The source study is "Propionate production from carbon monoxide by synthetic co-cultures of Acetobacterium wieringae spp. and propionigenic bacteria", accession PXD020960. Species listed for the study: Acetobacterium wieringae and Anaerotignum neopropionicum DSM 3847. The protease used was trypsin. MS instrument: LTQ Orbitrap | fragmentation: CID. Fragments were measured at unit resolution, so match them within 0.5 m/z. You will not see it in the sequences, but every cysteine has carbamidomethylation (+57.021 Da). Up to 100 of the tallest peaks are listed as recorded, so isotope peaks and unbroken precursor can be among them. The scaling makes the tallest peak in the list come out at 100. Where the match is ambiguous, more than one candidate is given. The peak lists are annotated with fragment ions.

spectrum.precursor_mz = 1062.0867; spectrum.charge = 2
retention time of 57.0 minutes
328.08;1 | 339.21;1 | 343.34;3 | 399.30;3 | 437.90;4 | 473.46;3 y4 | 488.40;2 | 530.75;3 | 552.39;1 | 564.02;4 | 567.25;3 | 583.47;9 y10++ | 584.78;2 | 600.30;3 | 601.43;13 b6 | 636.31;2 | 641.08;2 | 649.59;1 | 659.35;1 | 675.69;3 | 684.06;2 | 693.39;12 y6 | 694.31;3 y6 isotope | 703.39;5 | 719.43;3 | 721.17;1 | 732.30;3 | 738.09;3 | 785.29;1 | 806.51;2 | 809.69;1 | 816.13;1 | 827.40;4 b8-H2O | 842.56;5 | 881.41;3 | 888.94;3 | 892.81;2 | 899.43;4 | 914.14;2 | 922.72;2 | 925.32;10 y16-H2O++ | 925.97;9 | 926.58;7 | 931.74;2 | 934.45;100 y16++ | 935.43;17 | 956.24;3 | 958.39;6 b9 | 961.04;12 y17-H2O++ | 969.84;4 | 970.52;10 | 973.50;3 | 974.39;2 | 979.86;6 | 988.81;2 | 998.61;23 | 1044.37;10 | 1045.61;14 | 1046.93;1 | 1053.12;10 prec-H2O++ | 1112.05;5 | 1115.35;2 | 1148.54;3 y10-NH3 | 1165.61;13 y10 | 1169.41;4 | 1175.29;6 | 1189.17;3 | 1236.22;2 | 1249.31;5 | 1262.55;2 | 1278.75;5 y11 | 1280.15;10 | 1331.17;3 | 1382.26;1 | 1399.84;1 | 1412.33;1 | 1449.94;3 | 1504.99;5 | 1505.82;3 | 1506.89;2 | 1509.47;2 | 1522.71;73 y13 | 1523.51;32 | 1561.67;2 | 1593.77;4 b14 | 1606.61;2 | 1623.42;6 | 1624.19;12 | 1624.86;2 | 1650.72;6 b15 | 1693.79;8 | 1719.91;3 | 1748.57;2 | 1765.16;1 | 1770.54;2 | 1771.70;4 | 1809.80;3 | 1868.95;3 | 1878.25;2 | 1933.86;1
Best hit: LAAPFTPFITEEIYGNLVK (confidence 0.90)
Chemical formula: C102H155N21O28
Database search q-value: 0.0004
Precursor neutral mass: 2122.159 Da